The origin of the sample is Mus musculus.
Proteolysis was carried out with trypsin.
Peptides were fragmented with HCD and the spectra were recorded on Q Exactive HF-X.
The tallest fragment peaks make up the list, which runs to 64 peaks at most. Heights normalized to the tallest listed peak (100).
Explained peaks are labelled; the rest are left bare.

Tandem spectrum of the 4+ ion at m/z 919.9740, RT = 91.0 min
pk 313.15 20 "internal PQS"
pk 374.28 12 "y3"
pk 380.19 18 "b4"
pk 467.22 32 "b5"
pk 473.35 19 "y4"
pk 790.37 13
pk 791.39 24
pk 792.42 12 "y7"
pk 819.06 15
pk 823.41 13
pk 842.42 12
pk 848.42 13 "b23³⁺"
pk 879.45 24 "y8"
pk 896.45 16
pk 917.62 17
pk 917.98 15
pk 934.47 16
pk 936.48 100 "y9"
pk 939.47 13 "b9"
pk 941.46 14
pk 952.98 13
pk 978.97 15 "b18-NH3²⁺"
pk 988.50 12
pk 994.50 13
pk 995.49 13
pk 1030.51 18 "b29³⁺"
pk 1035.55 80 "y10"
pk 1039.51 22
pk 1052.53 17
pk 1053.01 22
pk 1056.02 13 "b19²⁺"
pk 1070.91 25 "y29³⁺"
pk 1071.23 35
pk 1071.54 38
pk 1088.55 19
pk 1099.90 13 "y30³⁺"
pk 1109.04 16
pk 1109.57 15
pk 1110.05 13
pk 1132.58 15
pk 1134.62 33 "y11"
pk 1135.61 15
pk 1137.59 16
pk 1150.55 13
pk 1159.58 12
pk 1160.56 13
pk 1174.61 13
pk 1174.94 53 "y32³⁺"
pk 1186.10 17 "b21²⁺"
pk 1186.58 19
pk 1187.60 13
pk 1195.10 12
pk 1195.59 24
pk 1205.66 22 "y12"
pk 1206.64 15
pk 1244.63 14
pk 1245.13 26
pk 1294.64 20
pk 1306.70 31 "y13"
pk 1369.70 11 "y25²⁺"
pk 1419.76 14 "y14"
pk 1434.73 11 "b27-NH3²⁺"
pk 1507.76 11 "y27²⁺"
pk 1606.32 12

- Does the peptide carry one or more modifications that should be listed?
  No, there is none to report.

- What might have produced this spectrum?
  GPPQSPVFEGVYNNSRMLHFLTAVVGSTCDVKVK [0.99]

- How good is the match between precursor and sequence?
  Since the calculated m/z is 919.9708, the error works out to +3.5 ppm.

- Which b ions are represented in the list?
  b4, b5, b9, b19, b21, b23 and b29.